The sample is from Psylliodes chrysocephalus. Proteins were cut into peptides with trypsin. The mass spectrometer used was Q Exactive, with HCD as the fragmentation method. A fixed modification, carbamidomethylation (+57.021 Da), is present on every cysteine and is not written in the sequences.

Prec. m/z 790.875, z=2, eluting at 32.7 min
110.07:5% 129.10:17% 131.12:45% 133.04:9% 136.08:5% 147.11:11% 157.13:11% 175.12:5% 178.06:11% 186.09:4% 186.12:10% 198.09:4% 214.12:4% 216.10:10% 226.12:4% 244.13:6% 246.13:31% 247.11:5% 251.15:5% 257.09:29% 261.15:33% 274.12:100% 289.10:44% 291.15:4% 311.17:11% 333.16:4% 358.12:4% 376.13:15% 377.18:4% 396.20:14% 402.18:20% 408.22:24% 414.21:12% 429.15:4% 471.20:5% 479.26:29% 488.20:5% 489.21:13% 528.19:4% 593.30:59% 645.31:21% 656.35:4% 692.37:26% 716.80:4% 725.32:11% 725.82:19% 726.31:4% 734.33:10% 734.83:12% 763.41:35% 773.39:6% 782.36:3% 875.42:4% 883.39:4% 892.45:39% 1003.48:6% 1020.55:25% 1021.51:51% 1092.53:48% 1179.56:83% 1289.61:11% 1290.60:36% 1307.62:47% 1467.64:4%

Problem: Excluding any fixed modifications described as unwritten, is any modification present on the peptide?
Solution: The answer is no.

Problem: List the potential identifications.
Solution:
1) ICQSAEEAVNAFNK [almost certain]

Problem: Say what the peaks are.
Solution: 129.10: y1-H2O, 133.04: immonium C(cam), 147.11: y1, 186.09: internal NA, 186.12: internal VN-CO, 198.09: internal QS-H2O, 214.12: internal VN, 216.10: internal QS, 244.13: y2-NH3, 246.13: a2, 261.15: y2, 274.12: b2, 289.10: internal CQ, 333.16: internal NAF, 358.12: internal CQS-H2O, 376.13: internal CQS, 402.18: b3, 408.22: y3, 471.20: b4-H2O, 479.26: y4, 489.21: b4, 593.30: y5, 645.31: y12-H2O^2, 692.37: y6, 725.32: y13-H2O^2, 725.82: y13-NH3^2, 734.33: y13^2, 734.83: y13^2 13C, 763.41: y7, 782.36: p-NH3^2, 875.42: y8-NH3, 892.45: y8, 1003.48: y9-H2O, 1092.53: y10, 1179.56: y11, 1289.61: y12-H2O, 1290.60: y12-NH3, 1307.62: y12

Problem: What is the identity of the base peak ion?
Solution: The ion b2 accounts for m/z 274.12: the first 2 residues (IC), charge 1+.

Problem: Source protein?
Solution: MICOS complex subunit MIC60 (PSYICH_LOCUS14393, A0A9P0D8Y2), residues 213 to 226.

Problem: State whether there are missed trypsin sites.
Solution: No, none.

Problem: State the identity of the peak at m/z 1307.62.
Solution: m/z 1307.62 is y12: the last 12 residues (QSAEEAVNAFNK), charge 1+.